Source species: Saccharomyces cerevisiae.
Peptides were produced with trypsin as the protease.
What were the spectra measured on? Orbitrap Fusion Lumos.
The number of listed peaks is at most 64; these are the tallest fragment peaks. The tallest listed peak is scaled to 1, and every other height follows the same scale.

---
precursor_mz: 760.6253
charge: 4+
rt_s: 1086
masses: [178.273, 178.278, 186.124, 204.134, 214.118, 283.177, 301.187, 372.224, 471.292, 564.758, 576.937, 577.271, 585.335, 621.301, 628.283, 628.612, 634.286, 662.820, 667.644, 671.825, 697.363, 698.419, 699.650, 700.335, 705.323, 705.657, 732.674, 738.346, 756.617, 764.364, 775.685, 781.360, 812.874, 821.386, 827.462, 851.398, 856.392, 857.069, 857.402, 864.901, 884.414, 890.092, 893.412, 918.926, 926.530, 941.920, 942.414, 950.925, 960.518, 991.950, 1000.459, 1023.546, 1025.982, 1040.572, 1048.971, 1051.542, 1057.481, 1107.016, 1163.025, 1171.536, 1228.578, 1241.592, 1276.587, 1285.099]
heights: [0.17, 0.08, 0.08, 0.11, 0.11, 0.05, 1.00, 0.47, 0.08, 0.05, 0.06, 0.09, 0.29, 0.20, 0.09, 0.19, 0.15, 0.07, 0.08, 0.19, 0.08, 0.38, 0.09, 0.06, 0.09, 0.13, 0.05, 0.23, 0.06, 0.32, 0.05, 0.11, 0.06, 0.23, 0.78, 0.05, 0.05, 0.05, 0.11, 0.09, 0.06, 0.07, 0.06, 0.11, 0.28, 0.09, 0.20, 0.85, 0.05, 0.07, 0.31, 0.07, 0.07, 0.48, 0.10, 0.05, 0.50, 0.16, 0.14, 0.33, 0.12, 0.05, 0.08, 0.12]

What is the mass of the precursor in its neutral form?
Evaluating 4 × (m/z − 1.00728) gives 3038.472 Da.

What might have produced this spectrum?
* KNHKEEM(+15.99)SQLTGQNSGDVNVEINVAPGK, probability 99%

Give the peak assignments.
301.187 y3; 950.925 b17++; 827.462 y8; 1057.481 b19++; 1040.572 y10; 372.224 y4; 698.419 y7; 1171.536 b21++; 764.364 b13++; 1000.459 b8; 585.335 y6; 926.530 y9; 821.386 b14++; 738.346 b20+++; 942.414 b17-NH3++; 621.301 b10++; 671.825 b11++; 1107.016 b20++; 634.286 b17+++; 1163.025 b21-NH3++; 705.657 b19+++ isotope; 1285.099 b23++; 214.118 int. VN; 204.134 y2; 857.402 b23+++ isotope; 781.360 b21+++; 1048.971 b19-NH3++; 941.920 b17-H2O++; 577.271 b15+++ isotope; 864.901 b15++; 705.323 b19+++; 1276.587 b23-NH3++; 186.124 y2-H2O; 471.292 y5; 1023.546 y10-NH3; 890.092 b24+++; 991.950 b18-NH3++; 662.820 b11-H2O++; 884.414 b16-H2O++; 893.412 b16++; 812.874 b14-NH3++; 576.937 b15+++; 700.335 b12++; 564.758 b9++; 857.069 b23+++; 1241.592 b10; 283.177 y3-H2O; 856.392 b15-NH3++

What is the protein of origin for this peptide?
Keratin, type I cytoskeletal 9 (KRT9, P35527, Homo sapiens), residues 290 to 317.